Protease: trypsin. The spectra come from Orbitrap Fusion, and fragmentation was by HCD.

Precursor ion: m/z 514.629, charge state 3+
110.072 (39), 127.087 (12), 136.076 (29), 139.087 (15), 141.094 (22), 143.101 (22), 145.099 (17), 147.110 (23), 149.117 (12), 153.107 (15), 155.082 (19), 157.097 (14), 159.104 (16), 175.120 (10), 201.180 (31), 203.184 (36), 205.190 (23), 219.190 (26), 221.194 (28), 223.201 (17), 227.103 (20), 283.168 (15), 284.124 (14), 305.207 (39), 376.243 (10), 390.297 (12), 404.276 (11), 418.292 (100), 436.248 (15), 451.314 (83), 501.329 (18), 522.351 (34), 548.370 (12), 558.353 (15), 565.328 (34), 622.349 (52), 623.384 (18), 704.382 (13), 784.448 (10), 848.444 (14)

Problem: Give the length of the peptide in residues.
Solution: 9 residues long.

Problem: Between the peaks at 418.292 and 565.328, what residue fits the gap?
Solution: The spacing of 147.036 matches methionine (M) with oxidation, whose residue mass is 147.035.

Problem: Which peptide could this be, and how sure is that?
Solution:
- [+304.2054]-LM[+15.9949]GPEATAK[+304.2054] (prob. 99%)

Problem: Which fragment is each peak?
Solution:
internal GPE	284.124
a1+	390.297
b1+	418.292
y1+	451.314
b2-CH4SO+	501.329
y2+	522.351
b3-CH4SO+	558.353
b2+	565.328
b3+	622.349
b5-CH4SO+	784.448
b5+	848.444

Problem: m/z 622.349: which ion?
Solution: The ion observed at m/z 622.349 is b3+. It represents the first 3 residues (LMG), charge 1+.

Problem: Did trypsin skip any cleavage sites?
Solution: Zero missed sites.